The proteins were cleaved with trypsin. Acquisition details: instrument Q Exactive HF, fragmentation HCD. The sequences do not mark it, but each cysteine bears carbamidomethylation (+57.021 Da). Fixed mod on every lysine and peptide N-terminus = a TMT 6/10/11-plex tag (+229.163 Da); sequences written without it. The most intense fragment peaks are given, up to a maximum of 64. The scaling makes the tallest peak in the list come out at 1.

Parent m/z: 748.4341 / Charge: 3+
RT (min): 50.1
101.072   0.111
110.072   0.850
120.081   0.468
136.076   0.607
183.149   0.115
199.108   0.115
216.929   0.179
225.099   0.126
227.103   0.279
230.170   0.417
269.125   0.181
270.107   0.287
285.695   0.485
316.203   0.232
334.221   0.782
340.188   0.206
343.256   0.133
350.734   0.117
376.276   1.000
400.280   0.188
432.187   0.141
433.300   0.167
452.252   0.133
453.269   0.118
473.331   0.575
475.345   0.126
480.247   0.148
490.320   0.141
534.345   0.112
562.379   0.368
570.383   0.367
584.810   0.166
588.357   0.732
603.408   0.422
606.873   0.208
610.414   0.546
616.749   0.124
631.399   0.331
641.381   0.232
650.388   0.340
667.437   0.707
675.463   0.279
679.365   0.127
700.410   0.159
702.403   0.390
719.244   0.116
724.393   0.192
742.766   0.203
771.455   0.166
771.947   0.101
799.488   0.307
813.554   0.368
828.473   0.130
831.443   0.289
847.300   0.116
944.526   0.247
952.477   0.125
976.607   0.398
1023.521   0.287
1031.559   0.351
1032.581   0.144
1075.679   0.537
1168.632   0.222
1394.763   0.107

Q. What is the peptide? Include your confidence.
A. LFLPLYVHSLENPDK 99%

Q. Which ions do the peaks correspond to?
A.
110.072	immonium H
120.081	immonium F
136.076	immonium Y
225.099	int(HS)
230.170	intact tag
343.256	b1
376.276	y1
490.320	b2
584.810	y8^2
588.357	y3
603.408	b3
606.873	b8^2
641.381	b9-H2O^2
650.388	b9^2
702.403	y4
742.766	p-NH3^3
771.455	b11^2
813.554	b5
828.473	b12^2
831.443	y5
944.526	y6
976.607	b6
1031.559	y7
1075.679	b7
1168.632	y8
Likely interfering peptide: VMYTPMAPGNYLISVK [z=3] - y2 475.345, y3 562.379, y4 675.463, b4 724.393, b7 1023.521